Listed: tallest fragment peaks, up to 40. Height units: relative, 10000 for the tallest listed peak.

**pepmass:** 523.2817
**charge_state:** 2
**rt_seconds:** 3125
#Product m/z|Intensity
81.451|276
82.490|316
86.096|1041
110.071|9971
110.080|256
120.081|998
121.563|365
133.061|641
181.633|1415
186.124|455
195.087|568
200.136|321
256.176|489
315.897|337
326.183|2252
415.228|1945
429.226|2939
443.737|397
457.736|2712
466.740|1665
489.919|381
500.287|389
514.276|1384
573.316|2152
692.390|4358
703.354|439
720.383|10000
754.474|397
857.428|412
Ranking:
1. RVPYGFHGL [very strong, 98%]
PTMs: none
Formula: C50H72N14O11
Monoisotopic mass: 1044.5505 Da
Precursor mass error: -1.6 ppm
Intensity explained: 80%
Bond coverage: 5 of 8
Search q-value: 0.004
Order not fixed by the main ion series: R1-V2, P3-G5
What each peak is: 326.18 y3+, 256.18 b2+, 573.32 b5+, 720.38 b6+, 429.23 b7++, 457.74 b8++, 703.35 b6-NH3+, 692.39 a6+, 514.28 precursor-H2O++, 195.09 int(HG), 86.10 imm L/I, 110.07 imm H, 120.08 imm F

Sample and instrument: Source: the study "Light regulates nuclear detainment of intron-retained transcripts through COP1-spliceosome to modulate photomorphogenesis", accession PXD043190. Sample organism: Arabidopsis thaliana. Sample conditions: genotype: DCS2 overexpression (YFP tag); treatment: immunoprecipitation bait DCS2 (YFP tag). Digested with trypsin. Instrument: Orbitrap Fusion, HCD.